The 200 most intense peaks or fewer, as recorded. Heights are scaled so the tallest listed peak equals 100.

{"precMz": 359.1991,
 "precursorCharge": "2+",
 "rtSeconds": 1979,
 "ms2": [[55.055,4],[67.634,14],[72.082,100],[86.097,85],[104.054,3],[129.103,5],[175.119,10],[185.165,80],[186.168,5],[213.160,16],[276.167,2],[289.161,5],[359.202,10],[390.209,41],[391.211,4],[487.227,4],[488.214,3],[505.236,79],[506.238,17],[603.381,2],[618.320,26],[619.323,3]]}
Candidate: VLDTGGR (confident)
Theoretical neutral mass: 716.3817 Da
Mass error: +2.7 ppm
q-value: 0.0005
Precursor neutral mass: 716.384 Da
Fragment assignments: y1 = 175.12; y3 = 289.16; y4 = 390.21; y5 = 505.24; y6 = 618.32; b2 = 213.16; y5-H2O = 487.23; y5-NH3 = 488.21; a2 = 185.17; immonium V = 72.08; immonium L/I = 86.10; a2 13C = 186.17; y4 13C = 391.21; y5 13C = 506.24; y6 13C = 619.32

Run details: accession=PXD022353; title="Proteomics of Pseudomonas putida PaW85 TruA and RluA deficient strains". This one is from Pseudomonas putida KT2440. Conditions of this sample: strain: PaW85 (KT2440 isogenic); material: whole cells; genotype: wild type; medium: M9 glucose + casamino acids; time: mid-log phase. Protein digestion was performed with trypsin. Data were collected on LTQ Orbitrap XL.